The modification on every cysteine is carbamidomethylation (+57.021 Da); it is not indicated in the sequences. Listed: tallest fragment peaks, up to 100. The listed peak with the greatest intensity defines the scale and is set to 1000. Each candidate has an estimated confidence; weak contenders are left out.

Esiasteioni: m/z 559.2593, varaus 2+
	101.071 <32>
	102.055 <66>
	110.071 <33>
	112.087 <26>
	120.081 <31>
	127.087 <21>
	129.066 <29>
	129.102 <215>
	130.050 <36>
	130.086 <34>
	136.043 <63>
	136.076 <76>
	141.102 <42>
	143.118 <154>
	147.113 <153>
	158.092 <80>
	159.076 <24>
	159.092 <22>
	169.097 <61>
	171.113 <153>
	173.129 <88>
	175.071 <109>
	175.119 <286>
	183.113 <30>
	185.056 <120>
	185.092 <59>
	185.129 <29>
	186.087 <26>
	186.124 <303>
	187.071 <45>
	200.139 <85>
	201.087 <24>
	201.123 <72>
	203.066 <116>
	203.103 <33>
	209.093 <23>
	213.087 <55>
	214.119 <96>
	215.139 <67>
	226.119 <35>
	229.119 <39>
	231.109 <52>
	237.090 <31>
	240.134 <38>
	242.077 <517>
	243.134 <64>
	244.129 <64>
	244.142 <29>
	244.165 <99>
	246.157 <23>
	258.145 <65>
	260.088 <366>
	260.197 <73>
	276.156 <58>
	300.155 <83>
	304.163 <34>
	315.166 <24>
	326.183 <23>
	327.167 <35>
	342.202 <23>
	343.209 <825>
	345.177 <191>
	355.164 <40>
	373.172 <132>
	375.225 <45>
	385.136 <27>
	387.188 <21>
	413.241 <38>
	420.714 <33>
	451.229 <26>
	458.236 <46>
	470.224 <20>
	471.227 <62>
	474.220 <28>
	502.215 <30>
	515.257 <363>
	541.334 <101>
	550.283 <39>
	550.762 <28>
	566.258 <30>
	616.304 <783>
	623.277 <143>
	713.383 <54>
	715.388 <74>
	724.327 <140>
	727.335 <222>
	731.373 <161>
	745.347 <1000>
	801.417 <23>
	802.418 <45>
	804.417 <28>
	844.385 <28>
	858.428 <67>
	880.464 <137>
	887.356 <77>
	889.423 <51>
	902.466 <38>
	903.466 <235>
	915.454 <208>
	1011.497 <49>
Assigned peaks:
* 175.119 = y1
* 246.157 = y2
* 343.209 = y3
* 458.236 = y4
* 515.257 = y5
* 616.304 = y6
* 745.347 = y7
* 858.428 = y8
* 915.454 = y9
* 203.066 = b2
* 260.088 = b3
* 373.172 = b4
* 502.215 = b5
* 158.092 = y1-NH3
* 326.183 = y3-NH3
* 727.335 = y7-H2O
* 420.714 = y8-H2O²⁺
* 185.056 = b2-H2O
* 242.077 = b3-H2O
* 355.164 = b4-H2O
* 175.071 = a2
* 345.177 = a4
* 474.220 = a5
* 141.102 = int. PA-CO
* 143.118 = int. GL-CO
* 159.076 = int. TG
* 169.097 = int. PA
* 171.113 = int. GL
* 185.092 = int. DP-CO
* 213.087 = int. DP
* 215.139 = int. LQ(deam)-CO
* 240.134 = int. SGL-H2O
* 243.134 = int. LQ(deam)
* 258.145 = int. SGL
* 300.155 = int. GLQ(deam)
* 387.188 = int. SGLQ(deam)
* 112.087 = immonium R-NH3
Rank 1: DSGLQ(deam)TGDPAR
Posterior probability: 0.99
Mods: deamidation on Q5 | Calculated mass: 1116.5047 Da | Precursor error: -0.6 ppm | From protein: Photosystem I reaction center subunit psaK, chloroplastic (Q5EEQ1) | Position in protein: 90-100 | Residues whose order the peaks leave open: D1-S2

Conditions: Sample species: Nicotiana benthamiana. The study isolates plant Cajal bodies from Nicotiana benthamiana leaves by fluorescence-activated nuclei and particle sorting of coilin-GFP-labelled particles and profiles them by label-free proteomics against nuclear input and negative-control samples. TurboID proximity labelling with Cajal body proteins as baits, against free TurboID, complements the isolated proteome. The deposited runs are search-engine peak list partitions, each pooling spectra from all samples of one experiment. The sample: material: leaf nuclear fractions and isolated Cajal bodies; extract: fluorescence-activated sorted nuclei and particles, crosslink reversed; method: label-free, Orbitrap Exploris 480, top20 HCD; pooled peak list. Digestion was done with trypsin. Note that fragments of known charge are reported as if singly charged.